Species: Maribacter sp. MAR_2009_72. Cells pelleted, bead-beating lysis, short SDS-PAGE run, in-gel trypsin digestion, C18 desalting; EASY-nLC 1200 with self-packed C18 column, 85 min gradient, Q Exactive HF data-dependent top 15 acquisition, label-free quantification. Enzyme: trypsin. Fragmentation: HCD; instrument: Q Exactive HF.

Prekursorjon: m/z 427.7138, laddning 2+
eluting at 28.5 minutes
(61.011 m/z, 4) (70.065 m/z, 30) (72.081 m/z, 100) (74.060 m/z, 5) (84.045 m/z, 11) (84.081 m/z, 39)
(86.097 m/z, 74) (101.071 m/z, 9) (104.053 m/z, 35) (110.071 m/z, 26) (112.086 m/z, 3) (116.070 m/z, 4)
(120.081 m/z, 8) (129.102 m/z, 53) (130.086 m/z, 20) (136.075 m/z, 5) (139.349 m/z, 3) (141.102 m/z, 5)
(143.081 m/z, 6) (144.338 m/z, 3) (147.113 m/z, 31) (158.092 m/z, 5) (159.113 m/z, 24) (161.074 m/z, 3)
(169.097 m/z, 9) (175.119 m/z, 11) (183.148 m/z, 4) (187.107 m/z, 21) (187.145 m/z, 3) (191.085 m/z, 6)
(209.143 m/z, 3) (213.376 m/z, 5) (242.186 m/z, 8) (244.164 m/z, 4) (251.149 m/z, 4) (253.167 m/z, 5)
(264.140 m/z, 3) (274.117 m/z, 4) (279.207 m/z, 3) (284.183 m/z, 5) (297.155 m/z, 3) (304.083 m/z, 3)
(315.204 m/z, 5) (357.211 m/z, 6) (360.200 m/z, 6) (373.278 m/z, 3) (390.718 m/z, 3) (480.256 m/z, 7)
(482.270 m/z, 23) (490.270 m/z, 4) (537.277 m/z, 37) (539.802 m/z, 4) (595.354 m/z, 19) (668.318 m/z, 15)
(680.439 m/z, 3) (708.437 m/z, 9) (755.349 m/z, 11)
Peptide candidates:
1. VSMGGTFR [99%]
Theoretical neutral mass: 853.4116 Da | Residues whose order the peaks leave open: G5-F7
Ions assigned:
y1 175.12
y4 480.26
y5 537.28
y6 668.32
y7 755.35
b2 187.11
y1-NH3 158.09
b2-H2O 169.10
a2 159.11
Imm-V 72.08
Imm-T 74.06
Imm-M 104.05
Imm-R-NH3 112.09
Imm-F 120.08